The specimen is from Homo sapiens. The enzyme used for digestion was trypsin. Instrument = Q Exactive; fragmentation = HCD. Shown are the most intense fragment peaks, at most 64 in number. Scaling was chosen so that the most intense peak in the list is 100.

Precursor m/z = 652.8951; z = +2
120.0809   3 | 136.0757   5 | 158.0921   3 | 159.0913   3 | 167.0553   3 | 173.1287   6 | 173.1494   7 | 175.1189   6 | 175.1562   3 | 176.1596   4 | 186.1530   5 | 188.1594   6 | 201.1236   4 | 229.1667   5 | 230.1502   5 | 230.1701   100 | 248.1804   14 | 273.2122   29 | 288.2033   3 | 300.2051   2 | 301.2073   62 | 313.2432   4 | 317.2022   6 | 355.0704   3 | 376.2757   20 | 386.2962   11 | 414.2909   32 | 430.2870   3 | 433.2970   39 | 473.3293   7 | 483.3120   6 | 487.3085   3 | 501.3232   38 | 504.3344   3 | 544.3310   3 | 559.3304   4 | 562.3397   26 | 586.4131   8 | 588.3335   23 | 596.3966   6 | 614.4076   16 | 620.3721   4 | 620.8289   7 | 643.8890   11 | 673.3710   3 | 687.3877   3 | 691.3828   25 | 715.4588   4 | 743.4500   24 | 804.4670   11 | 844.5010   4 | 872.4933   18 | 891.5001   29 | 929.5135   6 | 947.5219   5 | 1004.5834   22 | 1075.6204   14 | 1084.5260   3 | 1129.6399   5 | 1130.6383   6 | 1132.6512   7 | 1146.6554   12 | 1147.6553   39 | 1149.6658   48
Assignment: (tmt)-ALSIEEGK(tmt) [99%]
PTMs: a TMT 6/10/11-plex tag on the N-terminus and a TMT 6/10/11-plex tag on K8; Monoisotopic mass: 1303.7753 Da; Intensity explained: 67%; Backbone bonds with an ion: 7 of 7; Protein: Laminin subunit alpha-4 (LAMA4, Q16363); Taxon: Homo sapiens; Specificity: one end was not made by the enzyme
Assignments:
* 230.1701 = intact tag
* 301.2073 = b1
* 433.2970 = y2
* 501.3232 = b3
* 414.2909 = b2
* 891.5001 = y6
* 273.2122 = a1
* 562.3397 = y3
* 691.3828 = y4
* 743.4500 = b5
* 1004.5834 = y7
* 376.2757 = y1
* 872.4933 = b6
* 614.4076 = b4
* 643.8890 = parent-H2O^2
* 804.4670 = y5
* 386.2962 = a2
* 586.4131 = a4
* 473.3293 = a3
* 173.1287 = LS-CO internal
* 483.3120 = b3-H2O
* 929.5135 = b7
* 596.3966 = b4-H2O
* 844.5010 = a6
* 715.4588 = a5
* 201.1236 = LS internal
* 673.3710 = y4-H2O
* 544.3310 = y3-H2O